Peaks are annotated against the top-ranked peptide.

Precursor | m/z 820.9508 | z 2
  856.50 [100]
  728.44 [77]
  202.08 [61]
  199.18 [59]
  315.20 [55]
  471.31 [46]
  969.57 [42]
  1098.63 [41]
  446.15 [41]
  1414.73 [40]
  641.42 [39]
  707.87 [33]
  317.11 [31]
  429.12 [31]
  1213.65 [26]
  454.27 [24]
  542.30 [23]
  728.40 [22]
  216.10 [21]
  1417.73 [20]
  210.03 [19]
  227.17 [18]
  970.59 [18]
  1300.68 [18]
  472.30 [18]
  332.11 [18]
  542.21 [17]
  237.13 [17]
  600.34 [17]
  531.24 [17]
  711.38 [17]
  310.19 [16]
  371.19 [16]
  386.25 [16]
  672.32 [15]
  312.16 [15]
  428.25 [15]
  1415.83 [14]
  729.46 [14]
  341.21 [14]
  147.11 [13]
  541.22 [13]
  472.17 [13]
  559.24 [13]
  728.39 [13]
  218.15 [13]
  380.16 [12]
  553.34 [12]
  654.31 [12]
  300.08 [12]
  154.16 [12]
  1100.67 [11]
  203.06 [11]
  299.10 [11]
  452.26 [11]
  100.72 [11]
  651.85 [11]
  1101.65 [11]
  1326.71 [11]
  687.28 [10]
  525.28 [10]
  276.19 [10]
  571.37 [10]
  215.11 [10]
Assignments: y1 = 147.11, a2 = 199.18, internal NS = 202.08, internal QS = 216.10, y2 = 218.15, b2 = 227.17, internal NSD-H2O = 299.10, y3 = 315.20, internal NSD = 317.11, internal SDE = 332.11, b4 = 428.25, internal NSDE = 446.15, y4-NH3 = 454.27, y4 = 471.31, y5-NH3 = 553.34, y6 = 641.42, b6-H2O = 654.31, b6 = 672.32, y13^2+ = 707.87, y7 = 728.44, y8 = 856.50, y9 = 969.57, y10 = 1098.63, y11 = 1213.65, y12 = 1300.68, b12 = 1326.71, y13 = 1414.73
Candidate: LINSDEIQSAVRPAK
ID confidence: very strong
Other candidates: -
Modifications: none | Formula: C70H121N21O24 | Theoretical neutral mass: 1639.8893 Da | Mass error: -1.4 ppm | Matched intensity: 62% | Backbone bonds with an ion: 12 of 14 | Measured neutral mass: 1639.887 Da

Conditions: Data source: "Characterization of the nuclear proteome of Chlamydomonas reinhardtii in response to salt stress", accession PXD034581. Species sampled: Chlamydomonas reinhardtii. Recorded for this sample: strain: CC-503 cw92 mt+; material: cells; extract: nuclear proteins; medium: TAP medium; time: 24 h. Proteolytic enzyme: trypsin. Instrument | maXis.